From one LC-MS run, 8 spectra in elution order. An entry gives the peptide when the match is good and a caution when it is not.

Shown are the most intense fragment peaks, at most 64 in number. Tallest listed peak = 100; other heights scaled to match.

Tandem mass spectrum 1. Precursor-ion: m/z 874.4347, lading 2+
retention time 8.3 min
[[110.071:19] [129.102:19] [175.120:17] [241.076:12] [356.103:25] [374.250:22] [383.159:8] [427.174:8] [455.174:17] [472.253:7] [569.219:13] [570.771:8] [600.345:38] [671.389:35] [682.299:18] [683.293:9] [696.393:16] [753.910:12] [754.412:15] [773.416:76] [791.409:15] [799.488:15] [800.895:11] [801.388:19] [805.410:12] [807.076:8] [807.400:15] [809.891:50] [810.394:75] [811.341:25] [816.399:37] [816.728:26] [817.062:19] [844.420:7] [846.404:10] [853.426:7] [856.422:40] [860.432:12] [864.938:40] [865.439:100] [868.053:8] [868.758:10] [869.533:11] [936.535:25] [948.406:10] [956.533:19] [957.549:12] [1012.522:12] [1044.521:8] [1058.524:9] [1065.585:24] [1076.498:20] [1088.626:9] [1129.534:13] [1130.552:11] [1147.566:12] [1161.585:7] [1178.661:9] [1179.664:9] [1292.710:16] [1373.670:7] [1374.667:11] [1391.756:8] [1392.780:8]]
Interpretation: HCDVNIEHKAPEARK via the M+1 peak - highly likely
Monoisotopic mass: 1745.8631 Da | Protein: Iron-sulfur cluster carrier protein (Amuc_2037, B2UP76) | Protein positions: 78-92
Assignments:
| m/z | ion |
|---|---|
| 865.439 | precursor-17^2 |
| 864.938 | precursor-18^2 |
| 600.345 | y5 |
| 671.389 | y6 |
| 936.535 | y8 |
| 356.103 | b3 |
| 811.341 | b7 |
| 1065.585 | y9 |
| 374.250 | y3 |
| 1076.498 | b9 |
| 110.071 | H immonium |
| 129.102 | y1-18 |
| 682.299 | b6 |
| 455.174 | b4 |
| 696.393 | y12^2 |
| 1292.710 | y11 |
| 799.488 | y7 |
| 754.412 | y13^2 M+1 |
| 569.219 | b5 |
| 1129.534 | b10-18 |
| 753.910 | y13^2 |
| 241.076 | b2 |
| 805.410 | y14^2 |
| 800.895 | b14^2 |
| 948.406 | b8 |
| 1179.664 | y10 M+1 |
| 1178.661 | y10 |
| 1391.756 | y12 |
| 427.174 | a4 |

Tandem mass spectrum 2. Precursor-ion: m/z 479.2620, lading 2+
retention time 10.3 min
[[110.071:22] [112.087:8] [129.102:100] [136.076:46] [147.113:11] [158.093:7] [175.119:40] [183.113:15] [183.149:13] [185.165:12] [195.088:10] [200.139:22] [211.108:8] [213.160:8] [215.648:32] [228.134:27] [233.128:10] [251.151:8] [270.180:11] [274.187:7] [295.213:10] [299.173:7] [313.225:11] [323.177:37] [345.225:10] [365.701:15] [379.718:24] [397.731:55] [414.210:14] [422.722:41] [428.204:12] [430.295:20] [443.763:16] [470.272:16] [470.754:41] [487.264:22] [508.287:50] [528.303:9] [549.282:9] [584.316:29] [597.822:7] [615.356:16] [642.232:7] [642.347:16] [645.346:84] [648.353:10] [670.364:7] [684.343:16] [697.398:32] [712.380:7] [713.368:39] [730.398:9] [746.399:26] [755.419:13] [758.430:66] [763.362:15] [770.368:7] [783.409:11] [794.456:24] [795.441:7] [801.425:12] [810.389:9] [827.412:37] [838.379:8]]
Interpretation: LNANDRVR - highly likely
Monoisotopic mass: 956.5152 Da | Protein: Large ribosomal subunit assembly factor BipA (bipA, B2UQ24) | Protein positions: 597-604
Assignments:
| m/z | ion |
|---|---|
| 470.754 | precursor-17^2 |
| 422.722 | y7^2 |
| 175.119 | y1 |
| 713.368 | y6-17 |
| 827.412 | y7-17 |
| 228.134 | b2 |
| 200.139 | a2 |
| 684.343 | b6 |
| 365.701 | y6^2 |
| 414.210 | y7-17^2 |
| 755.419 | a7 |
| 783.409 | b7 |
| 730.398 | y6 |
| 112.087 | R-17 immonium |
| 211.108 | b2-17 |
| 712.380 | y6-18 |
| 158.093 | y1-17 |
| 274.187 | y2 |
| 299.173 | b3 |

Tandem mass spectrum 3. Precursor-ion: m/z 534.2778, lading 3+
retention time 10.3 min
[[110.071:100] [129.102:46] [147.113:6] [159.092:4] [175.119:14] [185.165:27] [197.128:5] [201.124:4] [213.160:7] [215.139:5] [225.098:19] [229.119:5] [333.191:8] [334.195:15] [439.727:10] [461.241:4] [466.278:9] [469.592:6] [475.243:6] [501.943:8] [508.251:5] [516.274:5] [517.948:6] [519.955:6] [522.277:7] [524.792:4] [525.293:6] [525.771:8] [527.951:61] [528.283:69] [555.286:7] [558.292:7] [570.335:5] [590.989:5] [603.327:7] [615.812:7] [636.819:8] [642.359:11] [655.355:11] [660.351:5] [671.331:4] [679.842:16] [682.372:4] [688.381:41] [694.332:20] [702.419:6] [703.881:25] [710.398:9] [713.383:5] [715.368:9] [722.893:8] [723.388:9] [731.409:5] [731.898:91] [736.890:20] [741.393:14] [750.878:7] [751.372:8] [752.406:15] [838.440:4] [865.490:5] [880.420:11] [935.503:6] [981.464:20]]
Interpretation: VIDYKTGAASSCEKK via the M+1 peak - highly likely
Monoisotopic mass: 1598.7974 Da | Protein: ATP-dependent nuclease subunit B-like protein (Amuc_1562, B2ULJ6) | Protein positions: 793-807
Assignments:
| m/z | ion |
|---|---|
| 129.102 | y1-18 |
| 185.165 | a2 |
| 981.464 | y10 |
| 694.332 | y13^2 |
| 880.420 | y9 |
| 636.819 | y12^2 |
| 555.286 | y11^2 |
| 750.878 | y14^2 |
| 213.160 | b2 |
| 147.113 | y1 |

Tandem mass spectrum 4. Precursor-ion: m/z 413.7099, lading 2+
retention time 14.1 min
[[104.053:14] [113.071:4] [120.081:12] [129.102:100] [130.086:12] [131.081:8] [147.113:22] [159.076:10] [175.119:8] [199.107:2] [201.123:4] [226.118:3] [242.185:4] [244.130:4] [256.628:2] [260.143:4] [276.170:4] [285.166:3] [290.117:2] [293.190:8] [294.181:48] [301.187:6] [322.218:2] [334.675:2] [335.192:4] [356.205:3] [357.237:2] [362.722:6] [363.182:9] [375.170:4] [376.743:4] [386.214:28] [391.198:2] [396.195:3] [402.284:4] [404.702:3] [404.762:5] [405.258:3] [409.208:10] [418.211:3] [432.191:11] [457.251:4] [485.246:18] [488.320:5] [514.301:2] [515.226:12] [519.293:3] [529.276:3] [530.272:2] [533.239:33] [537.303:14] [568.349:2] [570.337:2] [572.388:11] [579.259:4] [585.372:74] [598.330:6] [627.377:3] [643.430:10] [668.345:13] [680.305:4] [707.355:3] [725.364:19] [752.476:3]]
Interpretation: TGMKDFK - almost certain
Monoisotopic mass: 825.4055 Da | Protein: beta-galactosidase (Amuc_0824, B2UQC2) | Protein positions: 348-354
Assignments:
| m/z | ion |
|---|---|
| 129.102 | y1-18 |
| 294.181 | y2 |
| 533.239 | b5 |
| 147.113 | y1 |
| 725.364 | y6 |
| 104.053 | M immonium |
| 537.303 | y4 |
| 668.345 | y5 |
| 120.081 | F immonium |
| 130.086 | y1-17 |
| 515.226 | b5-18 |
| 432.191 | int GMKD |
| 159.076 | b2 |
| 409.208 | y3 |
| 363.182 | y6^2 |
| 131.081 | a2 |
| 276.170 | y2-18 |
| 375.170 | int MKD |
| 680.305 | b6 |
| 418.211 | b4 |
| 519.293 | y4-18 |
| 404.702 | precursor-18^2 |
| 707.355 | y6-18 |
| 391.198 | y3-18 |
| 290.117 | b3 |
| 334.675 | y5^2 |

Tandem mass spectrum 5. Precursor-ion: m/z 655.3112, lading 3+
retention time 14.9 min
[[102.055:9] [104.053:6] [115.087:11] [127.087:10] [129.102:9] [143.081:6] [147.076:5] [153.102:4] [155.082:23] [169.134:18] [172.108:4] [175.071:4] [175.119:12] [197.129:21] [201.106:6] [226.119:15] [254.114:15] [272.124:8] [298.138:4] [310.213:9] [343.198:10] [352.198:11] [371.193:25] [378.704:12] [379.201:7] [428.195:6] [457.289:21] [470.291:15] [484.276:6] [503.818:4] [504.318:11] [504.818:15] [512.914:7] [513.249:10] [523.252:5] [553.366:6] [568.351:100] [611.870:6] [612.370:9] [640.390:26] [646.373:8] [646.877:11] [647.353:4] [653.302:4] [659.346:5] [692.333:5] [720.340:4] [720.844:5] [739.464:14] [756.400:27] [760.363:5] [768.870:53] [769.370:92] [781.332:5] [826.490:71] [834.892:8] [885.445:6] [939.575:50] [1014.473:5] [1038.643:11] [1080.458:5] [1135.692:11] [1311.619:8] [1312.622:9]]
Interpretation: AAGPMPGAPAEEEPSDGPRK - highly likely
Monoisotopic mass: 1962.9105 Da | Protein: Chaperone protein DnaK (dnaK, B2UKV6) | Protein positions: 608-627
Assignments:
| m/z | ion |
|---|---|
| 769.370 | y15^2 M+1 |
| 768.870 | y15^2 |
| 756.400 | y7 |
| 457.289 | y4 |
| 378.704 | y7^2 |
| 115.087 | a2 |
| 129.102 | y1-18 |
| 102.055 | E immonium |
| 1312.622 | y12 M+1 |
| 1311.619 | y12 |
| 143.081 | b2 |
| 885.445 | y8 |
| 428.195 | b5 |
| 104.053 | M immonium |
| 659.346 | y6 |
| 720.844 | y14^2 M+1 |
| 760.363 | y15-17^2 |
| 653.302 | b8 |
| 720.340 | y14^2 |
| 172.108 | a3 |

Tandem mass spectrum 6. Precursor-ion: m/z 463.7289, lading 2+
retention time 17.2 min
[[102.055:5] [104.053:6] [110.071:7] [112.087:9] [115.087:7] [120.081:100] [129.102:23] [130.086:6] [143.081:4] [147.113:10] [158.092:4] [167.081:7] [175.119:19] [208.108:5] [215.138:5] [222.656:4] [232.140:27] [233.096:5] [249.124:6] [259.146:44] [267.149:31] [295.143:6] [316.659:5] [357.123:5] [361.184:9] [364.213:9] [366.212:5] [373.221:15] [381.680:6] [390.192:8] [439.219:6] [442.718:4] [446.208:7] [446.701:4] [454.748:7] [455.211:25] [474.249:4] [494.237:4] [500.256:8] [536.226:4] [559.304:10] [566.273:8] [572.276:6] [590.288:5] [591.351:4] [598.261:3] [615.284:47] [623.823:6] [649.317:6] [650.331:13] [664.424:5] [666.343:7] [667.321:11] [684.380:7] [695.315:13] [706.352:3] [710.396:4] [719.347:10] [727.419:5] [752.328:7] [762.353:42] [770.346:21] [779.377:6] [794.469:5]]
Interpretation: FFDREGR - almost certain
Monoisotopic mass: 925.4406 Da | Protein: Large ribosomal subunit protein bL27 (rpmA, B2UNV3) | Protein positions: 68-74
Assignments:
| m/z | ion |
|---|---|
| 120.081 | F immonium |
| 615.284 | y5-17 |
| 259.146 | y4^2 |
| 762.353 | y6-17 |
| 267.149 | a2 |
| 232.140 | y2 |
| 455.211 | precursor-17^2 |
| 175.119 | y1 |
| 695.315 | b5 |
| 667.321 | a5 |
| 112.087 | R-17 immonium |
| 361.184 | y3 |
| 390.192 | y6^2 |
| 500.256 | y4-17 |
| 566.273 | b4 |
| 752.328 | b6 |
| 295.143 | b2 |
| 381.680 | y6-17^2 |
| 779.377 | y6 |
| 102.055 | E immonium |
| 316.659 | y5^2 |
| 158.092 | y1-17 |

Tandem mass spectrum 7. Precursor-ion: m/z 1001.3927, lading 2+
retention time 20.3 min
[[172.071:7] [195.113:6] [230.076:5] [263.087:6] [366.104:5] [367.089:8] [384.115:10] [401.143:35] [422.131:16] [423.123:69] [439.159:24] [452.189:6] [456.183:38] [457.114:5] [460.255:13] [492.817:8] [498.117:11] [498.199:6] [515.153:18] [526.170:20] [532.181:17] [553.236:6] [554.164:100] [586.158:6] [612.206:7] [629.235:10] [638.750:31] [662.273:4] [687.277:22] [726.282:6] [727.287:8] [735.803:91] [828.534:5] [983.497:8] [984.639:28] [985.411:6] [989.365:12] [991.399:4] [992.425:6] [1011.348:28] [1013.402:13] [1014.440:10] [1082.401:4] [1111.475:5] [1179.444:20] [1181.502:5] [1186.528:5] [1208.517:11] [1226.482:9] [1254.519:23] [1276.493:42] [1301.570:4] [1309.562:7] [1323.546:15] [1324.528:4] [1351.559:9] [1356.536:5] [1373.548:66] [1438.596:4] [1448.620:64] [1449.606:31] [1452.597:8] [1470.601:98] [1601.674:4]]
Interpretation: unidentified

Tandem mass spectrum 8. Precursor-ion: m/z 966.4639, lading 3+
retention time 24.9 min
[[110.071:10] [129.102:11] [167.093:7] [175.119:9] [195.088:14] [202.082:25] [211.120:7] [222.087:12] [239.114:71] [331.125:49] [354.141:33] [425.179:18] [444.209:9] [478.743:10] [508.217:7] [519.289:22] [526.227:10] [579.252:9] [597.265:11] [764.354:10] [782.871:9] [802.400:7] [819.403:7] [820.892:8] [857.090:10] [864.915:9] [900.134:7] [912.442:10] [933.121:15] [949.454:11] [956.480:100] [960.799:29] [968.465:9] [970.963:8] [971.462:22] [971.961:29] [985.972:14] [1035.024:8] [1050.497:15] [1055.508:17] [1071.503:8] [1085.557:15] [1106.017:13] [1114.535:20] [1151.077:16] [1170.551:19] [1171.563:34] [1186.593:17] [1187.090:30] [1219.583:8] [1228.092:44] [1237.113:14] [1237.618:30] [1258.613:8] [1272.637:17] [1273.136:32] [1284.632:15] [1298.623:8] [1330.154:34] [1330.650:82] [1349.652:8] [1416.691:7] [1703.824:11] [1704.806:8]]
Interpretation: THDATAMTAAERGVN[Deamidated]ISVDPGPADSVSAR - highly likely
Monoisotopic mass: 2896.3621 Da | Protein: Type II and III secretion system protein (Amuc_1638, B2UM14) | Protein positions: 285-313
Assignments:
| m/z | ion |
|---|---|
| 956.480 | y10 |
| 1330.650 | y27^2 M+1 |
| 239.114 | b2 |
| 1228.092 | y25-18^2 |
| 1330.154 | y27^2 |
| 354.141 | b3 |
| 1273.136 | y26^2 M+1 |
| 1187.090 | y24^2 M+1 |
| 1237.618 | y25^2 M+1 |
| 971.961 | b19^2 M+1 |
| 960.799 | precursor-17^3 |
| 519.289 | y5 |
| 971.462 | b19^2 |
| 425.179 | b4 |
| 1186.593 | y24^2 |
| 1272.637 | y26^2 |
| 1151.077 | y23^2 |
| 1085.557 | y22^2 |
| 1237.113 | y25^2 |
| 597.265 | b6 |
| 110.071 | H immonium |
| 478.743 | y10^2 |
| 764.354 | b15^2 |
| 526.227 | b5 |
| 579.252 | b6-18 |
| 175.119 | y1 |
| 1071.503 | y11 |
| 820.892 | b16^2 |
| 1035.024 | y21^2 |
| 211.120 | a2 |
| 508.217 | b5-18 |
| 802.400 | y8 |

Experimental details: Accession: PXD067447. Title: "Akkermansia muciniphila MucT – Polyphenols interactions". Organism of origin: Akkermansia muciniphila ATCC BAA-835. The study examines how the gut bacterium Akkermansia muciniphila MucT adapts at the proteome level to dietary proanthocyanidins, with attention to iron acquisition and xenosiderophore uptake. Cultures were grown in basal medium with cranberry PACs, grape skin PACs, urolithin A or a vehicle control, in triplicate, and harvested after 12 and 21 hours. Experimental condition: strain: MucT (ATCC BAA-835); material: cells; medium: basal medium; treatment: vehicle control; time: 21 h. The sample was digested using trypsin. Instrument = Orbitrap Exploris 480; fragmentation = HCD.